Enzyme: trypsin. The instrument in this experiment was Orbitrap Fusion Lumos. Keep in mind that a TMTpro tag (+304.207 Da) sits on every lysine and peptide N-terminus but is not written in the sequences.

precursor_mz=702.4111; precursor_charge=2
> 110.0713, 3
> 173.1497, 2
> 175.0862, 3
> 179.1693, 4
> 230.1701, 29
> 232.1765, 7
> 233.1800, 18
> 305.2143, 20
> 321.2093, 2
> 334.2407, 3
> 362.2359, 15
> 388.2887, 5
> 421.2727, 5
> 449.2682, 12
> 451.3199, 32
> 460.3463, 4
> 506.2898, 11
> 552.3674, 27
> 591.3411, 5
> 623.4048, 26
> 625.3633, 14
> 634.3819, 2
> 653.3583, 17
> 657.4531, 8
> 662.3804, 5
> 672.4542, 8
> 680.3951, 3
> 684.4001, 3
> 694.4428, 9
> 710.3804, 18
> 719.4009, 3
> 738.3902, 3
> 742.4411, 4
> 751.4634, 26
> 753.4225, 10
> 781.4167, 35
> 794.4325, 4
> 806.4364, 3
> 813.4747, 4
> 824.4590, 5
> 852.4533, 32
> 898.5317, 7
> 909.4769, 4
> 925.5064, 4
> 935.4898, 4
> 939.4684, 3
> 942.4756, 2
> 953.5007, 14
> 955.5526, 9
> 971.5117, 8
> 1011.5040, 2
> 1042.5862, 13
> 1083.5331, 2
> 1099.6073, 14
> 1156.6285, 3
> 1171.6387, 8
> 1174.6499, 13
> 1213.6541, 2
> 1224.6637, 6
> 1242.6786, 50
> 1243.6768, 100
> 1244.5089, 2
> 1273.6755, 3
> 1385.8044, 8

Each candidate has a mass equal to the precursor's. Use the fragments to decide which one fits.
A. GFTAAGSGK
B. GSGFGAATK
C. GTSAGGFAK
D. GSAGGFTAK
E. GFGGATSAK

The answer is B, GSGFGAATK. Matched b and y ions stand at 4 for A, 16 for B, 4 for C, 8 for D and 4 for E.

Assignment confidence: 0.99
Peak annotations:
tag ion	305.2143
a1	334.2407
b1	362.2359
a2	421.2727
b2	449.2682
y1	451.3199
b3	506.2898
y2	552.3674
y3	623.4048
a4	625.3633
b4	653.3583
y4	694.4428
b5	710.3804
y5	751.4634
a6	753.4225
b6	781.4167
a7	824.4590
b7	852.4533
y6	898.5317
a8	925.5064
b8-H2O	935.4898
b8	953.5007
y7	955.5526
y8	1042.5862